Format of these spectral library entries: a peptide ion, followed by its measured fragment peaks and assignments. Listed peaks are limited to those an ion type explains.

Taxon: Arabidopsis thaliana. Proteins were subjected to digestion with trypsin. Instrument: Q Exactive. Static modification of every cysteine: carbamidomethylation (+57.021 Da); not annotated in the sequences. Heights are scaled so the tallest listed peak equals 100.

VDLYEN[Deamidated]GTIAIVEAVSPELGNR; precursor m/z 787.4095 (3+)
459.270, 11 "y4"
521.229, 2 "DLYE internal"
588.316, 7 "y5"
620.295, 4 "b5"
668.340, 5 "y6-NH3"
685.370, 74 "y6"
772.398, 100 "y7"
781.409, 2 "prec-H2O+++"
871.467, 59 "y8"
875.385, 7 "b8-H2O"
893.396, 8 "b8"
942.505, 47 "y9"
988.471, 9 "b9-H2O"
1006.477, 11 "b9"
1053.542, 8 "y10-H2O"
1059.506, 17 "b10-H2O"
1071.548, 63 "y10"
1077.516, 38 "b10"
1170.614, 35 "y11"
1172.581, 8 "b11-H2O"
1190.602, 31 "b11"
1283.704, 11 "y12"
1289.668, 5 "b12"
1354.740, 11 "y13"
Probability correct: 0.95